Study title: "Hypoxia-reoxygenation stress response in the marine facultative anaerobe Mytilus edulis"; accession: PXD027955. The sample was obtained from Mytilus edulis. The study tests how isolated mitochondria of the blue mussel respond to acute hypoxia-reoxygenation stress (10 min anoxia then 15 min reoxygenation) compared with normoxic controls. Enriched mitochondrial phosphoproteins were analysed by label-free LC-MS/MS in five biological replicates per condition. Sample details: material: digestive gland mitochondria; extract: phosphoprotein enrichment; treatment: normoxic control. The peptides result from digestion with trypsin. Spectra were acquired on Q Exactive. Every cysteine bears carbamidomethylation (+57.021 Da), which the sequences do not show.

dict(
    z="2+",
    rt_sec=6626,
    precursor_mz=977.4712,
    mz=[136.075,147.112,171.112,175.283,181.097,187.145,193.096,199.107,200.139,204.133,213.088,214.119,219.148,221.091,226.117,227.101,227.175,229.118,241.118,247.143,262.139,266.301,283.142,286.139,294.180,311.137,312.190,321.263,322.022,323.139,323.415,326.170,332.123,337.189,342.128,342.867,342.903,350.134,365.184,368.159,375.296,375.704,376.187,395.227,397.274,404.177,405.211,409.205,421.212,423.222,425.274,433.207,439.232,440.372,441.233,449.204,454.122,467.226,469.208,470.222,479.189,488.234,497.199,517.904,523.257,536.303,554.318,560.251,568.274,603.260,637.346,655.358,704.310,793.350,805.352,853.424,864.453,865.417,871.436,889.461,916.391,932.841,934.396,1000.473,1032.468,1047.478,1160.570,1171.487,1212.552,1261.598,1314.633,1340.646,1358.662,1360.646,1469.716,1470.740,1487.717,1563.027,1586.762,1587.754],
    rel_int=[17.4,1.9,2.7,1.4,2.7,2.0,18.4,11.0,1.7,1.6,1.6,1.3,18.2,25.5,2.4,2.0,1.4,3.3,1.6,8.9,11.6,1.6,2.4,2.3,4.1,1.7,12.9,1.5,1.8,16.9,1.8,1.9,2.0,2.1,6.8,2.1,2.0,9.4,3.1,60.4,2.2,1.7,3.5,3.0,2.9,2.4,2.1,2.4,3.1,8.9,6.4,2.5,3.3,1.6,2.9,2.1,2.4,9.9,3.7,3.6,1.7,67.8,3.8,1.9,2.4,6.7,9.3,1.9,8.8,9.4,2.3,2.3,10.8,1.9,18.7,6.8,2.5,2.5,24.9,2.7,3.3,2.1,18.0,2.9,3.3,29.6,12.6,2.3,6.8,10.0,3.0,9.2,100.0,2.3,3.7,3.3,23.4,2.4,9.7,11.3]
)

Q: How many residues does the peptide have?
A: Its length is 17 residues.

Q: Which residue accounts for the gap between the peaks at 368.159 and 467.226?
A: For a gap of 99.067, the match is valine (V), with residue mass 99.068.

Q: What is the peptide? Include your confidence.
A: GYFVEPTIIETTDPEDK
Probability: 99%

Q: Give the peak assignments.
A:
- 1358.662: y12
- 488.234: y4
- 368.159: b3
- 1047.478: y9
- 221.091: b2
- 1487.717: y13
- 805.352: y7
- 193.096: a2
- 219.148: int. FV-CO
- 934.396: y8
- 136.075: immonium Y
- 312.190: int. PTI
- 1160.570: y10
- 262.139: y2
- 1587.754: y14+i
- 199.107: int. PT
- 704.310: y6
- 467.226: b4
- 1586.762: y14
- 603.260: y5
- 554.318: int. PTIIE
- 1340.646: y12-H2O
- 247.143: int. FV
- 342.128: int. DPE
- 425.274: int. PTII
- 294.180: int. PTI-H2O
- 470.222: y4-H2O
- 376.187: int. FVE
- 439.232: a4
- 916.391: y8-H2O
- 229.118: int. VE
- 441.233: int. EPTI
- 181.097: int. PT-H2O
- 171.112: int. PT-CO
- 283.142: int. YF-CO
- 227.101: int. EP
- 326.170: int. VEP
- 147.112: y1
- 311.137: int. YF
- 213.088: int. DP
- 227.175: int. II

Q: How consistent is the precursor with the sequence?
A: Against the calculated m/z of 977.4700, the error is +1.2 ppm.

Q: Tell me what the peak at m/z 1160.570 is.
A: That's y10 at m/z 1160.570, in other words the last 10 residues (IIETTDPEDK), charge 1+.

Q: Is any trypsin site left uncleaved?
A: None.

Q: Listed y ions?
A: y1, y2, y4, y5, y6, y7, y8, y9, y10, y12, y13 and y14.